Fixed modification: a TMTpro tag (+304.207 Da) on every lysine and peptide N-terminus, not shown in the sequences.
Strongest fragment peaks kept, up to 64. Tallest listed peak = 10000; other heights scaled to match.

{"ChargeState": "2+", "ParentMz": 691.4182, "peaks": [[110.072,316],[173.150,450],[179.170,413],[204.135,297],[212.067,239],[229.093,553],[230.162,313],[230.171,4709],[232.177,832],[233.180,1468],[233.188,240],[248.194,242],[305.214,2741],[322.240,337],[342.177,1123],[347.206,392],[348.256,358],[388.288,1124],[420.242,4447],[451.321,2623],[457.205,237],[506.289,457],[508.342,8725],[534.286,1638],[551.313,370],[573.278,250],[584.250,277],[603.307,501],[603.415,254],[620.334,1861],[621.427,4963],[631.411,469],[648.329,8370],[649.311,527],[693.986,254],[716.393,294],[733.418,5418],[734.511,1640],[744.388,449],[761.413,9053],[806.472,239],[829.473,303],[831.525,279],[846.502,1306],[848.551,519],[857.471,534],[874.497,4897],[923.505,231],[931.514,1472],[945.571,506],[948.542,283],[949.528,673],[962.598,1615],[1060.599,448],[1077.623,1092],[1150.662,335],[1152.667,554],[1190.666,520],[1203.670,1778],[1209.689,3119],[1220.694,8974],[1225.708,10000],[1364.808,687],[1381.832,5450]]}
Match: DNNLLGK
Match confidence: almost certain
Mods: only the fixed ones | Calculated monoisotopic mass: 1380.8222 Da | Precursor mass error: -0.3 ppm | Bonds covered: 6 of 6 | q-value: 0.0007 | Neutral mass: 1380.822 Da
Peak identities: 451.321 is y1; 508.342 is y2; 621.427 is y3; 734.511 is y4; 848.551 is y5; 962.598 is y6; 420.242 is b1; 534.286 is b2; 648.329 is b3; 761.413 is b4; 874.497 is b5; 931.514 is b6; 603.415 is y3-H2O; 831.525 is y5-NH3; 945.571 is y6-NH3; 744.388 is b4-NH3; 857.471 is b5-NH3; 506.289 is a2; 620.334 is a3; 733.418 is a4; 846.502 is a5; 1381.832 is precursor; 229.093 is internal NN; 342.177 is internal NNL; 305.214 is tag ion

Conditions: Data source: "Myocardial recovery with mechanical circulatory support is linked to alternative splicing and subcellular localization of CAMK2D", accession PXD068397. The biological source of the sample is Homo sapiens. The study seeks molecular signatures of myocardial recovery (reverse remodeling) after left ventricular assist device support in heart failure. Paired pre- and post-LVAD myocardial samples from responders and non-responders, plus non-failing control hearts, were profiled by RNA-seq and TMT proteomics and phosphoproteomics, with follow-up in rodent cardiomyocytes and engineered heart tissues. Enzyme: trypsin. Measurements were performed with Q Exactive HF-X as the instrument. The software merged each recognised isotope cluster into one peak at charge 1.